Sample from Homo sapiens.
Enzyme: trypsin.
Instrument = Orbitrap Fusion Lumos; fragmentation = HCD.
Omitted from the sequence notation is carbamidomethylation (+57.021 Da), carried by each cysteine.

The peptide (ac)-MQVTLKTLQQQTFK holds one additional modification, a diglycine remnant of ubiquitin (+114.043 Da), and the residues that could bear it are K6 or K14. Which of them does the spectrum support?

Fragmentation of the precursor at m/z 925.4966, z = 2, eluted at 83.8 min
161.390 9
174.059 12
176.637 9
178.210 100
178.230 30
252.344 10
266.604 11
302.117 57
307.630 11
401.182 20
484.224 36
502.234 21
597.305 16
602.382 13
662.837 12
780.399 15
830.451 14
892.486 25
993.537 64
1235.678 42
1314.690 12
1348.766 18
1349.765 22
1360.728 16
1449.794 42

Supporting ion data: y7 at 892.486 and y8 at 993.537. Fit: K6, not K14. Modified at K6: (ac)-MQVTLK(gg)TLQQQTFK.

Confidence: firm, 99%
Assignments: y7 892.486; y8 993.537; y9 1235.678; y10 1348.766; y11 1449.794; b1 174.059; b2 302.117; b3 401.182; b4 502.234; y13-NH3^2 830.451; b4-H2O 484.224; b5-H2O 597.305; y10 13C 1349.765